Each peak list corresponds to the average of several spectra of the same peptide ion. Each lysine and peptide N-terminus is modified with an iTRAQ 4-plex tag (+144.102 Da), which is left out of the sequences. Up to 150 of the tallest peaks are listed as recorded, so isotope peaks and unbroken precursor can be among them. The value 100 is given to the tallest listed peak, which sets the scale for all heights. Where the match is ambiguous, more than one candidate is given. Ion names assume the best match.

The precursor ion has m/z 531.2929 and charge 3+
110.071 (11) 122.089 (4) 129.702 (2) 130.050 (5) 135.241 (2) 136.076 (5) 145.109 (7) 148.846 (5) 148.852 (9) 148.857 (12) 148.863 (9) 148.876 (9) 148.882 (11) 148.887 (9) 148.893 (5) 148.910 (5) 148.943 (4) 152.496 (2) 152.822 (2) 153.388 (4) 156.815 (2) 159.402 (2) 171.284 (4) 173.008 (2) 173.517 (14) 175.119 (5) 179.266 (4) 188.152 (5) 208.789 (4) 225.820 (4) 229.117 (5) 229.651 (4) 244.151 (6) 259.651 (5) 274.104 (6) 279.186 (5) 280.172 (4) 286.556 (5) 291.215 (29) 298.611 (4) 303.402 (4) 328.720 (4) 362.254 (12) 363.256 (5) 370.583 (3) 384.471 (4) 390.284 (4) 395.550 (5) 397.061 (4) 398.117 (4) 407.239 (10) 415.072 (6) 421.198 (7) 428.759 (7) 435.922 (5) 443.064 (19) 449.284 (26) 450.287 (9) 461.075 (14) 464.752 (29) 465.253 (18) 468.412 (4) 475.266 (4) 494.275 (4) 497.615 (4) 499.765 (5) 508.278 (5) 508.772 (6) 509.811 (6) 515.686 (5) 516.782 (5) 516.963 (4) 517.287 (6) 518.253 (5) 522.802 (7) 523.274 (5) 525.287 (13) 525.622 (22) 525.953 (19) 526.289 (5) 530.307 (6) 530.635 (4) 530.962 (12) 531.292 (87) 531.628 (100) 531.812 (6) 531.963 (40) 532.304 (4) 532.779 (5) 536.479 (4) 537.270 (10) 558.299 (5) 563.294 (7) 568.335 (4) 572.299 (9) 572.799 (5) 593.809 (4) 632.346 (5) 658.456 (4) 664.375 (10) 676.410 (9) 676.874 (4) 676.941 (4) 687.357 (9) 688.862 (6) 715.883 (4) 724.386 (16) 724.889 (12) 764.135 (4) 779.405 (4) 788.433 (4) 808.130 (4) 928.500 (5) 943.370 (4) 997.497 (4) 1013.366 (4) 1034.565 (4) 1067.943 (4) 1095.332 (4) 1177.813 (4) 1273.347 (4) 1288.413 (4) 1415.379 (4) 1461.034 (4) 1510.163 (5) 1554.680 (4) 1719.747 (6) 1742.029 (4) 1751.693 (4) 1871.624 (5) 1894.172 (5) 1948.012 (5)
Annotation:
precursor+++ M+1: 531.628
precursor+++: 531.292
precursor+++ M+2: 531.963
b7++: 464.752
y1: 291.215
y3: 449.284
precursor-NH3+++: 525.622
precursor-NH3+++ M+1: 525.953
b7++ M+1: 465.253
precursor-H2O+++: 525.287
y2: 362.254
y5: 664.375
b6++: 407.239
b9++: 572.299
y3 M+1: 450.287
b9-H2O++: 563.294
tag ion: 145.109
y11++: 688.862
b9++ M+1: 572.799
precursor-NH3+++ M+2: 526.289
a1: 188.152
b7: 928.500
y2 M+1: 363.256
y6: 779.405
precursor+++ M+3: 532.304
b4-NH3: 568.335
y4-H2O++: 280.172
Matches:
1. ANRVVEDSQSAK (confidence 0.99)
Modifications: only the fixed ones; Calculated monoisotopic mass: 1590.8569 Da; Cleavages seen: 6 of 11; Order not shown by the fragments: N2-E6, S8-Q9

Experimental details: Organism: Plasmodium falciparum. Fragmented using HCD.